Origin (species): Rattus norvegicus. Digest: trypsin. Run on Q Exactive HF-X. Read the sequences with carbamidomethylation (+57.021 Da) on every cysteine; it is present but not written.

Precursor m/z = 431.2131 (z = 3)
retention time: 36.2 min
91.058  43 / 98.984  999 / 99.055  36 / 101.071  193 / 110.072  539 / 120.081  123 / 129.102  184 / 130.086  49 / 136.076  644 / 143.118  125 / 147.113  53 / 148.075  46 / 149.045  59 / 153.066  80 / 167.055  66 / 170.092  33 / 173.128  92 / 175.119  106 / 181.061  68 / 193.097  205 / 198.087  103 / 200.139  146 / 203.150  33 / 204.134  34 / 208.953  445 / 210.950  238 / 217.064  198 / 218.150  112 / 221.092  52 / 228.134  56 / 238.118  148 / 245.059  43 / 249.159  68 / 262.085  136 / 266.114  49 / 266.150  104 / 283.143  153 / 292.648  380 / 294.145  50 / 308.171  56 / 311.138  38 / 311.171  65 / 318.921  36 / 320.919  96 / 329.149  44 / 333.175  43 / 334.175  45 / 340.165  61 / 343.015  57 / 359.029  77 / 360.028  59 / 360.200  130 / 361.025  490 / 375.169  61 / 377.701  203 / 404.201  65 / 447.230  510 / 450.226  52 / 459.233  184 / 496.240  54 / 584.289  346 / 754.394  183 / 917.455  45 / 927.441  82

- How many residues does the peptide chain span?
  It has 11 residues.

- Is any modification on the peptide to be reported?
  Yes, modified as follows: oxidation on M1.

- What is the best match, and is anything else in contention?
  1. M(+15.99)NLYGIHSGQR: very high, 99%

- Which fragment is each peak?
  [(136.076, "imm. Y"), (110.072, "imm. H"), (447.230, "y4"), (292.648, "y5^2"), (584.289, "y5"), (377.701, "y7^2"), (101.071, "imm. Q"), (459.233, "y8^2"), (754.394, "y7"), (262.085, "b2"), (360.200, "y3"), (175.119, "y1"), (198.087, "b2-CH4SO"), (311.171, "b3-CH4SO"), (375.169, "b3"), (308.171, "int GIH"), (450.226, "y8-H2O^2"), (917.455, "y8"), (334.175, "int LYG"), (245.059, "b2-NH3")]